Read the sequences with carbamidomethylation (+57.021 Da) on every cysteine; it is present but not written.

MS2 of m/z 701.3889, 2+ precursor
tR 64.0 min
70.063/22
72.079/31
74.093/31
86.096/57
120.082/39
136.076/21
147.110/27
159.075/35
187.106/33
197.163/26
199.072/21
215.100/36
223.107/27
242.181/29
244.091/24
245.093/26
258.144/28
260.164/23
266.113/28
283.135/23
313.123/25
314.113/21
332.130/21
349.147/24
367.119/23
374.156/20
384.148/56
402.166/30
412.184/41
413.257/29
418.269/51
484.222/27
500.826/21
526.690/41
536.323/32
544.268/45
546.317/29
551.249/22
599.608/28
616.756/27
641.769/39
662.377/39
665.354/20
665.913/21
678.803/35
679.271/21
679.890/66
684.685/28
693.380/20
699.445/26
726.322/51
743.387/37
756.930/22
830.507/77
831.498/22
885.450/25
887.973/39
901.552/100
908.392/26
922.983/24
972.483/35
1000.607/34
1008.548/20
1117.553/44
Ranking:
1. GDASAVAK(carb)LQSAIK	90%
PTMs: carbamylation on K8
Molecular formula: C59H104N18O21
Mass error: +0.6 ppm
Explained intensity: 28%
Bonds covered: 8 of 13
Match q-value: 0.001
Protein: Superoxide dismutase (L484_011225, W9RUJ9)
Residues: 80-93
Measured neutral mass: 1400.763 Da
Order not fixed by the main ion series: G1-A3, K8-L9, S11-I13
Labelled peaks: 901.552 y8, 830.507 y7, 86.096 L/I immonium, 384.148 b5-H2O, 418.269 y4, 1000.607 y9, 536.323 y10^2, 72.079 V immonium, 402.166 b5, 546.317 y5, 258.144 internal-SAV, 147.110 y1, 244.091 b3

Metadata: Sample organism: Morus alba. Experimental condition: material: suspension culture cells; extract: total protein, phenol extraction, tryptic digest. The digestion used trypsin. Fragmentation was carried out by CID, with 6550 iFunnel Q-TOF LC/MS as the instrument.